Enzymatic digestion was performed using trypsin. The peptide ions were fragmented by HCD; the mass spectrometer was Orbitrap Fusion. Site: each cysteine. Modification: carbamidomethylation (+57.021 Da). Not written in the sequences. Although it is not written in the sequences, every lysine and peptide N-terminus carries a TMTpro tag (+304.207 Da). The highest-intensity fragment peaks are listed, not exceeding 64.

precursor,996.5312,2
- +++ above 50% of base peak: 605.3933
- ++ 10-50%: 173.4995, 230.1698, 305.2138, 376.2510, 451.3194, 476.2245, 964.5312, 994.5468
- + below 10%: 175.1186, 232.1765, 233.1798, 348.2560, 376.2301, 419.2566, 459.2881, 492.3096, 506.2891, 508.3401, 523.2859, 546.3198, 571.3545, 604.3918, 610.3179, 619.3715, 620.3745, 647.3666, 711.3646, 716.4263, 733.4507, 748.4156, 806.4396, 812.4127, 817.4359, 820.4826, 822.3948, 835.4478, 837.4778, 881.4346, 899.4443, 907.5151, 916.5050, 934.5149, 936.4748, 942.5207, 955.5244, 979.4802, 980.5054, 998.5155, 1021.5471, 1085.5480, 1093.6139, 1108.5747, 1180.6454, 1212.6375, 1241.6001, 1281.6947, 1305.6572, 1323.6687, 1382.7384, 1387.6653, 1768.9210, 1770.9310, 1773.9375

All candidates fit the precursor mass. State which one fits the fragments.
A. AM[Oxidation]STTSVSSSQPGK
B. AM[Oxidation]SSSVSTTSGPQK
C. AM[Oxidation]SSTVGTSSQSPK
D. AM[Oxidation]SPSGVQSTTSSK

Pick A, AM[Oxidation]STTSVSSSQPGK.

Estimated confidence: 99%
Assignments:
cleaved tag	305.21
a1	348.26
b1	376.25
y1	451.32
b2-CH4SO	459.29
y2	508.34
b2	523.29
b3-CH4SO	546.32
y3	605.39
b3	610.32
b4-CH4SO	647.37
b4	711.36
y4-NH3	716.43
y4	733.45
b5-CH4SO	748.42
b5	812.41
y5	820.48
b6-CH4SO	835.45
b6-H2O	881.43
b6	899.44
y6	907.52
b7-CH4SO	934.51
prec-CH4SO++	964.53
b7-H2O	980.51
y7	994.55
b7	998.52
b8-CH4SO	1021.55
b8	1085.55
y8	1093.61
b9-CH4SO	1108.57
y9	1180.65
b10-H2O	1241.60
y10	1281.69
b11-CH4SO	1323.67
y11	1382.74
b11	1387.67